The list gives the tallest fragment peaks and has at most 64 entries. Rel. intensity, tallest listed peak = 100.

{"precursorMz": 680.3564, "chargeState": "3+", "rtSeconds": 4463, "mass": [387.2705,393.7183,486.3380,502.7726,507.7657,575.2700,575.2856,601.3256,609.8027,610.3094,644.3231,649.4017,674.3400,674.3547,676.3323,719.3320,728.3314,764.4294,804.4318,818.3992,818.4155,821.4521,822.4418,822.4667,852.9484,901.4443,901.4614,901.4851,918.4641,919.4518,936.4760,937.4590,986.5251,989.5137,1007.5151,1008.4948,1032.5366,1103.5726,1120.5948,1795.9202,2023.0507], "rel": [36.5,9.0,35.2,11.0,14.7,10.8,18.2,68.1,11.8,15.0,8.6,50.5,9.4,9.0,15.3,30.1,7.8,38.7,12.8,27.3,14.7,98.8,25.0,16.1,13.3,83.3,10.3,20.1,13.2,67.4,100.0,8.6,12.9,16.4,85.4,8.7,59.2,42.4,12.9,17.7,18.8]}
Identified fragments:
- 936.4760: y8
- 821.4521: y7
- 1007.5151: y9
- 901.4443: b9-H2O
- 919.4518: b9
- 1032.5366: b10
- 649.4017: y5
- 1103.5726: b11
- 764.4294: y6
- 387.2705: y3
- 486.3380: y4
- 719.3320: b7
- 818.3992: b8
- 575.2856: b5
- 1795.9202: y17
- 610.3094: b12^2+i
- 507.7657: b10-H2O^2
- 918.4641: y8-H2O
- 1120.5948: y10
- 804.4318: y7-NH3
- 609.8027: b12^2
- 674.3547: parent-H2O^3
Suggested sequence: DKPSFSGVTLAN[Deamidated]GDYVVIR
Probability: 0.99
Lower-ranked matches: none close
Mods: deamidation on N12 | Molecular formula: C91H143N23O30 | Error: +5.0 ppm | Explained intensity: 74% | Backbone bonds with an ion: 12 of 18 | Precursor neutral mass: 2038.047 Da | Order taken from the database: D1-K2, P3-F5, S6-G7, V17-R19

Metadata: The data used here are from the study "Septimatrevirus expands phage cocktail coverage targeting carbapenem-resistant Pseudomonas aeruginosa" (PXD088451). Proteolysis was carried out with trypsin. Note that the instrument was timsTOF HT.